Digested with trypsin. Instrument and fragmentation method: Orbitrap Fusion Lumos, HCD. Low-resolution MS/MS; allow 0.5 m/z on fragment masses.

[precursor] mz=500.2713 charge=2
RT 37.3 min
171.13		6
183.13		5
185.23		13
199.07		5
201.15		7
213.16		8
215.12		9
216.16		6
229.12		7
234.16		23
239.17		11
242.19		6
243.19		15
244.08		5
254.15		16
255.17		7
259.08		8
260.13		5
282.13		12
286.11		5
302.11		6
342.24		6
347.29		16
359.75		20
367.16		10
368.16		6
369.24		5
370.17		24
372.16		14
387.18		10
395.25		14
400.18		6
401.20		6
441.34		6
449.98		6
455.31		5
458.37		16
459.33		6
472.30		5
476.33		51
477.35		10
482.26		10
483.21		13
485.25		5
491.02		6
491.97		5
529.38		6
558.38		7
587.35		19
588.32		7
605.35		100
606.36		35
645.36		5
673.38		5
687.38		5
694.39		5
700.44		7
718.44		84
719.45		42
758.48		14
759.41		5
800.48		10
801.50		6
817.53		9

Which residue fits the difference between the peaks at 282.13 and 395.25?
Observed difference: 113.12. Matching residue: leucine or isoleucine (L/I). Residue mass: 113.08.

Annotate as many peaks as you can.
- 234.16: y2
- 347.29: y3
- 476.33: y4
- 605.35: y5
- 718.44: y6
- 359.75: y6++
- 817.53: y7
- 183.13: b2
- 282.13: b3
- 395.25: b4
- 458.37: y4-H2O
- 587.35: y5-H2O
- 700.44: y6-H2O
- 800.48: y7-NH3
- 254.15: a3
- 477.35: y4 isotope
- 606.36: y5 isotope
- 719.45: y6 isotope
- 801.50: y7-NH3 isotope

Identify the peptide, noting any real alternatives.
(-17.03)-QAVLEELSK
Reliability: 99%

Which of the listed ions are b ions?
b2, b3 and b4.

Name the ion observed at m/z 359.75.
m/z 359.75 is assigned as y6++, that is, the last 6 residues (LEELSK), charge 2+.

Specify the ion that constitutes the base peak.
m/z 605.35 is labelled y5, which refers to the last 5 residues (EELSK), charge 1+.

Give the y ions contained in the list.
y2, y3, y4, y5, y6 and y7.